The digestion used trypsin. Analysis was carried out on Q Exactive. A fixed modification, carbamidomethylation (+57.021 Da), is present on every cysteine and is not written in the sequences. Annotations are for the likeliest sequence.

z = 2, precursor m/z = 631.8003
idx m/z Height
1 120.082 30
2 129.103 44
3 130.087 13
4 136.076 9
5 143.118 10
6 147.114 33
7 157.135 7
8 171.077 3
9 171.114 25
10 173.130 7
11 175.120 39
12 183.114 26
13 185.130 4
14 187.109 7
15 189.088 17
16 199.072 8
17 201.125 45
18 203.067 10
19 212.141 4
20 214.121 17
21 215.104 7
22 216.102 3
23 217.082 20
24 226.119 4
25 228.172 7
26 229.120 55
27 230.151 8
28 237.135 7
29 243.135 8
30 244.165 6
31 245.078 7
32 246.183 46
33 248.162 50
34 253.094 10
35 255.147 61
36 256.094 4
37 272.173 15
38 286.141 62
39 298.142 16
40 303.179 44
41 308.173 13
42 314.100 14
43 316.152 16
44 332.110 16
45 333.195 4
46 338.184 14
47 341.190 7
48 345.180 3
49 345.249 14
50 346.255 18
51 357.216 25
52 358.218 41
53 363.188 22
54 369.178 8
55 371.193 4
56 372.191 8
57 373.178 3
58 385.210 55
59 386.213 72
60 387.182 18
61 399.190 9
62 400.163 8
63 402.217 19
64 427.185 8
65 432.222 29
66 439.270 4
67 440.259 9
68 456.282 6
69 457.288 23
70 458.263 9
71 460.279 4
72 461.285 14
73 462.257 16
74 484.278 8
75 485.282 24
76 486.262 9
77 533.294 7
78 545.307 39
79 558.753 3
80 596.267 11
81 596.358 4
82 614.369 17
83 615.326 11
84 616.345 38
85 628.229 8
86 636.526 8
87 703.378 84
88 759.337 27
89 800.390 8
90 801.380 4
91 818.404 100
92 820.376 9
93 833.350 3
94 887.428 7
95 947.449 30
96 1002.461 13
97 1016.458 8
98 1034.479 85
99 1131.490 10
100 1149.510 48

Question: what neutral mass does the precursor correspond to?
M = (m/z − 1.00728) × 2 = 1261.586 Da.

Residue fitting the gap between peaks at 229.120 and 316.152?
The step is 87.032; serine (S) has residue mass 87.032 and matches it.

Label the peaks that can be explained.
- 175.120: y1 +R
- 303.179: y2 +Q
- 432.222: y3 +E
- 545.307: y4 +L
- 616.345: y5 +A
- 703.378: y6 +S
- 818.404: y7 +D
- 947.449: y8 +E
- 1034.479: y9 +S
- 1149.510: y10 +D
- 229.120: b2 +LD
- 316.152: b3 +S
- 800.390: y7-H2O
- 801.380: y7-NH3
- 1131.490: y10-H2O
- 298.142: b3-H2O
- 427.185: b4-H2O
- 201.125: a2
- 314.100: int. DSE-H2O
- 332.110: int. DSE
- 371.193: int. LEQ

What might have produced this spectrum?
LDSEDSALEQR
P(correct): 0.99

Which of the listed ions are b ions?
b2 and b3.

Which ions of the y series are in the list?
y1, y2, y3, y4, y5, y6, y7, y8, y9 and y10.

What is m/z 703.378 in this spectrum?
It is y6 at m/z 703.378: the last 6 residues (SALEQR), charge 1+.